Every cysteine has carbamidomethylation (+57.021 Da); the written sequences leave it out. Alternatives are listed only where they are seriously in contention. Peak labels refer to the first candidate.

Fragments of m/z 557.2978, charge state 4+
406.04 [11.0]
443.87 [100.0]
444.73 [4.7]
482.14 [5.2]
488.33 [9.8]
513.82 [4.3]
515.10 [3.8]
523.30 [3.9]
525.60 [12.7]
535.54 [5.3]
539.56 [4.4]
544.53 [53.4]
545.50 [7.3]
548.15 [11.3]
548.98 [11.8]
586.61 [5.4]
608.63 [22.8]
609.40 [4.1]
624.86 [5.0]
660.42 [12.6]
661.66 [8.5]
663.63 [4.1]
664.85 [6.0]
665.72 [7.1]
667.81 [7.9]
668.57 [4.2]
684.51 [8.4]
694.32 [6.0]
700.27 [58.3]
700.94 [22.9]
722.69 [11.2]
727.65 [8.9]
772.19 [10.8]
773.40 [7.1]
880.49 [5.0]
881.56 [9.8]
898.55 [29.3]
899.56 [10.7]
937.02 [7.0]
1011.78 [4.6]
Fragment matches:
y11^3: 406.04
y12^3: 443.87
y4: 488.33
y10^2: 544.53
y11^2: 608.63
y6: 660.42
b12^2: 663.63
y12^2: 664.85
b6: 684.51
y19^3: 700.27
y13^2: 722.69
b13^2: 727.65
y14^2: 772.19
b8-18: 880.49
b8-17: 881.56
b8: 898.55
b8 isotope: 899.56
ID: KPEDTIVDIKGEKIGDGQQR
P(correct): 99%
Mods: none
Calculated monoisotopic mass: 2225.1652 Da
Species: Bacillus subtilis
Residues whose order the peaks leave open: P2-I6, G11-E12, G15-D16, G17-R20

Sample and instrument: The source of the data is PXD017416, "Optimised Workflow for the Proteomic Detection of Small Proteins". The sample under study is from Bacillus subtilis subsp. subtilis str. 168. Sample details: strain: 168 trp+; material: cells (intracellular proteins); extract: Arg-C digest; method: LTQ Orbitrap Elite, CID. The peptide ions were fragmented by CID. Fragment tolerance: 0.5 m/z.